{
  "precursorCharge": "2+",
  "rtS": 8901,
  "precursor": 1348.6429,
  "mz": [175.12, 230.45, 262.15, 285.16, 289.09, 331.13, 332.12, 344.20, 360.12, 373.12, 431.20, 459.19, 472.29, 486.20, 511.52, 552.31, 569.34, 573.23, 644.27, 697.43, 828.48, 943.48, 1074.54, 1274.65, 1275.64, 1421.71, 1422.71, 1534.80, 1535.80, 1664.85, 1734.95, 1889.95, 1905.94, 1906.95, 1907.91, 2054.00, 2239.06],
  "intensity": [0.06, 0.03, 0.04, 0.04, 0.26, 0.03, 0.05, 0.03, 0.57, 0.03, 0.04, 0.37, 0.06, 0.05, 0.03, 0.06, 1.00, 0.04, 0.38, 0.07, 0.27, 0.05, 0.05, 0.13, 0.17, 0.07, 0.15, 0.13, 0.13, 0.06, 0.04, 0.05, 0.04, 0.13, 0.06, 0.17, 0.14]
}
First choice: (ac)-MDAVNAFNQELFSLMDMKPPISR
Confidence: 0.99
Alternative assignments: none
Mods: acetylation on the N-terminus
Monoisotopic mass: 2695.2808 Da
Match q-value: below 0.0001
Protein: SR-related and CTD-associated factor 4 (SCAF4, O95104)
Position in protein: 1-23
Organism: Homo sapiens
Observed mass: 2695.271 Da
Order not fixed by the main ion series: M1-D2, N8-E10, S13-L14, M15-D16, P20-I21
Annotation:
* 175.12 = y1
* 262.15 = y2
* 472.29 = y4
* 569.34 = y5
* 697.43 = y6
* 828.48 = y7
* 1074.54 = y9
* 1274.65 = y11
* 1421.71 = y12
* 1534.80 = y13
* 1905.94 = y16
* 289.09 = b2
* 360.12 = b3
* 459.19 = b4
* 573.23 = b5
* 644.27 = b6
* 552.31 = y5-NH3
* 332.12 = a3
* 431.20 = a4
* 285.16 = AVN internal
* 1535.80 = y13 13C

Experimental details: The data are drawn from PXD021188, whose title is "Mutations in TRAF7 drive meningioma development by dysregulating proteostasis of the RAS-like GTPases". Sample from Homo sapiens. Enzyme used for proteolysis: trypsin. These spectra were measured on Q Exactive HF.